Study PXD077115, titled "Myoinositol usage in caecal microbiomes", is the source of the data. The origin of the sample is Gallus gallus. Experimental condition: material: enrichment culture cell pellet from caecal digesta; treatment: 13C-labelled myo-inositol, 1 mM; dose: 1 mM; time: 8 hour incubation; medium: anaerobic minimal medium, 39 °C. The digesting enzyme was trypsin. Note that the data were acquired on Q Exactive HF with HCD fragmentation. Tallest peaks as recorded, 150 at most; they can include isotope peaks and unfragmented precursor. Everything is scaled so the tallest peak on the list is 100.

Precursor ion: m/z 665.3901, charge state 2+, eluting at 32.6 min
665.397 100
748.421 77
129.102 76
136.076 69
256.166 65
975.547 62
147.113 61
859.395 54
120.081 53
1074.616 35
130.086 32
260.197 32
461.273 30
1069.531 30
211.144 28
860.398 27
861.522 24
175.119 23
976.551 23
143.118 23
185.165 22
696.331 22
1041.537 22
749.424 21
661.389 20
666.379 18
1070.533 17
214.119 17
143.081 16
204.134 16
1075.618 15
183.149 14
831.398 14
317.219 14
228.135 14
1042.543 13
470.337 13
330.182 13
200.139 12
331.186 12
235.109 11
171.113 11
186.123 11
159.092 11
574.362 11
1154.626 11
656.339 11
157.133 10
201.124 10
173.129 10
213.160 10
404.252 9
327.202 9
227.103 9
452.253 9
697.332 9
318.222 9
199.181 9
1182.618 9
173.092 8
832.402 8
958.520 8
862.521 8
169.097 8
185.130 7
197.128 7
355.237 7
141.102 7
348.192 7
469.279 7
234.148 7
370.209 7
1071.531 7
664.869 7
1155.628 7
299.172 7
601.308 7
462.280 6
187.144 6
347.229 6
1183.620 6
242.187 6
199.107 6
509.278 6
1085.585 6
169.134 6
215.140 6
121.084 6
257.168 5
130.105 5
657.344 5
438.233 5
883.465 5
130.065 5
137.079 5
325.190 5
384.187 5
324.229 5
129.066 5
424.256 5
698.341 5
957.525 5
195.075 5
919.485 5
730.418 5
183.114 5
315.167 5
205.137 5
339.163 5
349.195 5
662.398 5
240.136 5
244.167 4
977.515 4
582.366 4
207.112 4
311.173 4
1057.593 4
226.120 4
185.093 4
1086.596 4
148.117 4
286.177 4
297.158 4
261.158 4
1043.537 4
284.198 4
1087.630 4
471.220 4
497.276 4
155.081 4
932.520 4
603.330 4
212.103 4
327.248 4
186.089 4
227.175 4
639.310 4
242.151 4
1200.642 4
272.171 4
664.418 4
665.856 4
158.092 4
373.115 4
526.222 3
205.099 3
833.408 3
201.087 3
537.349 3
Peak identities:
- 147.113: y1 +K
- 260.197: y2 +I
- 347.229: y3 +S
- 404.252: y4 +G
- 461.273: y5 +G
- 574.362: y6 +I
- 661.389: y7 +S
- 748.421: y8 +S
- 975.547: y10 +NI
- 1074.616: y11 +V
- 143.081: b2 +AA
- 256.166: b3 +I
- 355.237: b4 +V
- 469.279: b5 +N
- 582.366: b6 +I
- 129.102: y1-H2O
- 130.086: y1-NH3
- 242.187: y2-H2O
- 958.520: y10-NH3
- 1057.593: y11-NH3
- 452.253: b5-NH3
- 228.135: internal IGG
- 284.198: internal AIV
- 297.158: internal NIS-H2O
- 315.167: internal NIS
- 327.202: internal IVN
- 130.105: y1-H2O M+1
- 148.117: y1 M+1
- 257.168: b3 M+1
- 462.280: y5 M+1
- 662.398: y7 M+1
- 749.424: y8 M+1
- 976.551: y10 M+1
- 1075.618: y11 M+1
Interpretation: AAIVNISSIGGSIK - 99%
Mods: none
Elemental formula: C58H104N16O19
Calculated monoisotopic mass: 1328.7664 Da
Error: -0.5 ppm
From protein: NADB-LER4 (NADB-LER4, F1N9B0)
Residues: 152-165
Taxon: Gallus gallus
Likely also present: AVQM[Oxidation]NIFAGFSK, 2+, precursor 664.84. Ions: b2 171.113, b3 299.172, y4 438.233, y6 656.339, y8 883.465